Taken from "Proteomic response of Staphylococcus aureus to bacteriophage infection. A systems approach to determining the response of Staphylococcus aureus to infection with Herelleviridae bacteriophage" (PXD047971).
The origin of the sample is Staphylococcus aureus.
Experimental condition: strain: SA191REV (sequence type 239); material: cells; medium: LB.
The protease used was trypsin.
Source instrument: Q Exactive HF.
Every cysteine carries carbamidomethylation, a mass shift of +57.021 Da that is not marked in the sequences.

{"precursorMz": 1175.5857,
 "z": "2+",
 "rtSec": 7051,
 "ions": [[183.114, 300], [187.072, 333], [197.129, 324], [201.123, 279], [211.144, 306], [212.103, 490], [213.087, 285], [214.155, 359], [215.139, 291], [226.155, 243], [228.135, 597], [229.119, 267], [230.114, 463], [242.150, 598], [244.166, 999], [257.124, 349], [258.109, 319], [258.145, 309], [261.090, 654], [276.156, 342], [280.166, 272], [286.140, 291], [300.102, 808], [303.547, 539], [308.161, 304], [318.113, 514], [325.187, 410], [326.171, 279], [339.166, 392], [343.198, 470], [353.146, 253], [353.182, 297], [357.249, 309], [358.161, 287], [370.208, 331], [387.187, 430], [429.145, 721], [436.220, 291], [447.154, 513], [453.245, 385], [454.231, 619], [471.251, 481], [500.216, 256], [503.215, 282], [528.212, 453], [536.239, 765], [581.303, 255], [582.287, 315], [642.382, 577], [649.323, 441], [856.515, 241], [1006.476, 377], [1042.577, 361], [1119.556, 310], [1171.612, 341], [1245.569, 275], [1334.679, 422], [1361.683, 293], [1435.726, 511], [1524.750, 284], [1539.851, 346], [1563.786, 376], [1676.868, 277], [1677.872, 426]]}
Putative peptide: EGMEVQIQTYEGETIGVELPK, strong
Molecular formula: C102H164N24O37S
Precursor error: +6.7 ppm
Backbone bonds with an ion: 13 of 20
From protein: Elongation factor P (efp, P64038)
Organism: Staphylococcus aureus
Precursor neutral mass: 2349.157 Da
Identified fragments:
- 244.17: y2+
- 357.25: y3+
- 642.38: y6+
- 856.52: y8+
- 1042.58: y10+
- 1171.61: y11+
- 1334.68: y12+
- 1435.73: y13+
- 1563.79: y14+
- 1676.87: y15+
- 187.07: b2+
- 318.11: b3+
- 447.15: b4+
- 226.16: y2-H2O+
- 300.10: b3-H2O+
- 429.15: b4-H2O+
- 528.21: b5-H2O+
- 286.14: internal-GVE
- 325.19: internal-IQT-H2O
- 343.20: internal-IQT
- 370.21: internal-QIQ
- 1677.87: y15+ iso1